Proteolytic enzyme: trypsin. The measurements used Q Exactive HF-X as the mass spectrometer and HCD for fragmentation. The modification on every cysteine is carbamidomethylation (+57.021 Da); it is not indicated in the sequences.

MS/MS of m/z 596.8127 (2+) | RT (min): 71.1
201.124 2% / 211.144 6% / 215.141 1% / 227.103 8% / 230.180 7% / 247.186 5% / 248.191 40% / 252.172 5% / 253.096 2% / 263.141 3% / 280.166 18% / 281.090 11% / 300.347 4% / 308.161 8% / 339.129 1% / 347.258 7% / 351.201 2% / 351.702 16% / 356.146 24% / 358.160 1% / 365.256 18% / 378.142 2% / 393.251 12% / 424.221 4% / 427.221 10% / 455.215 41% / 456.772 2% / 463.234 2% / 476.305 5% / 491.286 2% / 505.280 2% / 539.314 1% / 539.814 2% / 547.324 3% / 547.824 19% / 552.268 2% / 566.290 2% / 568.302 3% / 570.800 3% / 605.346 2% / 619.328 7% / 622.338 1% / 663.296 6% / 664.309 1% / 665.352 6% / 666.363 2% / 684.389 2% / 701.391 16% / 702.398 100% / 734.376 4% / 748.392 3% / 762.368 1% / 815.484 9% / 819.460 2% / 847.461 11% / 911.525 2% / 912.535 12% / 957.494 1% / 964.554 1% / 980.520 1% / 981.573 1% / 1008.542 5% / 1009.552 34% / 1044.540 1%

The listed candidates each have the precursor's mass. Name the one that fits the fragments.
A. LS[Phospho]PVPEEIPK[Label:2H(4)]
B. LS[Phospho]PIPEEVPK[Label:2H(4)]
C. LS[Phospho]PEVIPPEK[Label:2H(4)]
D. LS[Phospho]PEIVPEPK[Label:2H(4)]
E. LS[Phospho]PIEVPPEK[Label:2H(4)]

B, namely LS[Phospho]PIPEEVPK[Label:2H(4)]. Matched b and y ions per candidate: 6 for A, 11 for B, 5 for C, 6 for D and 7 for E.

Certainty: 99%
Fragment ions: 211.144 is PI internal | 227.103 is PE internal | 230.180 is y2-H2O | 248.191 is y2 | 253.096 is a2 | 280.166 is b3-H3PO4 | 281.090 is b2 | 347.258 is y3 | 351.702 is y6++ | 356.146 is PEE internal | 358.160 is EEV internal | 378.142 is b3 | 393.251 is b4-H3PO4 | 455.215 is PEEV internal | 456.772 is y8++ | 476.305 is y4 | 491.286 is y9-H3PO4++ | 547.824 is p-H3PO4++ | 552.268 is PEEVP internal | 605.346 is y5 | 665.352 is PIPEEV internal | 684.389 is y6-H2O | 702.398 is y6 | 748.392 is b7-H3PO4 | 815.484 is y7 | 847.461 is b8-H3PO4 | 912.535 is y8